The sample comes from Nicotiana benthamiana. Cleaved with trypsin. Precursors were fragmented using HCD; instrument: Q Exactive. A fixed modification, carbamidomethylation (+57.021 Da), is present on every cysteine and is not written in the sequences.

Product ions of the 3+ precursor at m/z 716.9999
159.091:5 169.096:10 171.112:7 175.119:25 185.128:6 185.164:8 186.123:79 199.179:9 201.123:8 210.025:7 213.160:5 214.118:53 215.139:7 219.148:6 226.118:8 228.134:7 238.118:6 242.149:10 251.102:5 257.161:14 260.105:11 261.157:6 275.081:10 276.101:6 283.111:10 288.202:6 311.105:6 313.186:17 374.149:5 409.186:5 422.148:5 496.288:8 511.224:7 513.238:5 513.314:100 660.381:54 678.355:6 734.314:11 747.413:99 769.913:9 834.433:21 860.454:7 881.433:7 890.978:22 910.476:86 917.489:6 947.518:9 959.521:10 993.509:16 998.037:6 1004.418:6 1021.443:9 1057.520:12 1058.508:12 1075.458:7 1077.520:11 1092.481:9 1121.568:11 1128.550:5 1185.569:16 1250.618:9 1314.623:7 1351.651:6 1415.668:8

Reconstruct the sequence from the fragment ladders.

The precursor ion (m/z 716.9999, charge 3+) has a neutral mass of 2147.978 Da.

The y-ion series, read from the C-terminus, with a start of 19.018 (water plus a proton):
y1 175.119: +156.101 = R
y2 288.202: +113.083 = L/I
y4 513.314: +225.112 = a gap consistent with P + Q
y5 660.381: +147.067 = F
y6 747.413: +87.032 = S
y7 910.476: +163.063 = Y
y8 1057.520: +147.044 = M(+15.99)
y9 1128.550: +71.030 = A
y10 1185.569: +57.019 = G
y11 1314.623: +129.054 = E
y12 1415.668: +101.045 = T
Between the last y ion and the whole peptide (MH+): 733.32 = residues left unassigned

Reading the b ions from the N-terminus, with a proton (1.007) as the start:
b2 214.118: +213.111 = a gap consistent with G + R, or N + V
b3 313.186: +99.068 = V
b ion 1021.443: +708.257 = residues left unassigned
b ion 1092.481: +71.038 = A

Across the two ladders, b 313.186 to the complement of y 1415.668: 421.14 = residues left unassigned

Combined: <gap 213.111>V<gap 421.14>TEGAM(ox)YSF<gap 225.112>LR. These steps give only the mass of each gap. Leu and Ile weigh the same, so both are written L.

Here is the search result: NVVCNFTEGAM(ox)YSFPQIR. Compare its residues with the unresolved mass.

The gap of 213.111 is NV, calculated 213.111.
The gap of 421.14 is C(cam)NF, calculated 421.142.
The gap of 225.112 is PQ, calculated 225.111.
Peptide mass: 2147.977 Da (calculated).

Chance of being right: 99%
Fragment assignments: 175.12 -> y1 | 288.20 -> y2 | 513.31 -> y4 | 257.16 -> y4²⁺ | 660.38 -> y5 | 747.41 -> y6 | 910.48 -> y7 | 1057.52 -> y8 | 1128.55 -> y9 | 1185.57 -> y10 | 1314.62 -> y11 | 1415.67 -> y12 | 214.12 -> b2 | 313.19 -> b3 | 1021.44 -> b9 | 1092.48 -> b10 | 496.29 -> y4-NH3 | 993.51 -> y8-CH4SO | 1121.57 -> y10-CH4SO | 1250.62 -> y11-CH4SO | 1004.42 -> b9-NH3 | 1075.46 -> b10-NH3 | 186.12 -> a2 | 226.12 -> internal PQ | 242.15 -> internal QI | 251.10 -> internal YS | 260.11 -> internal VC | 275.08 -> internal CN | 276.10 -> internal GAM(ox) | 283.11 -> internal M(ox)Y-CO | 311.11 -> internal M(ox)Y | 374.15 -> internal VCN | 422.15 -> internal CNF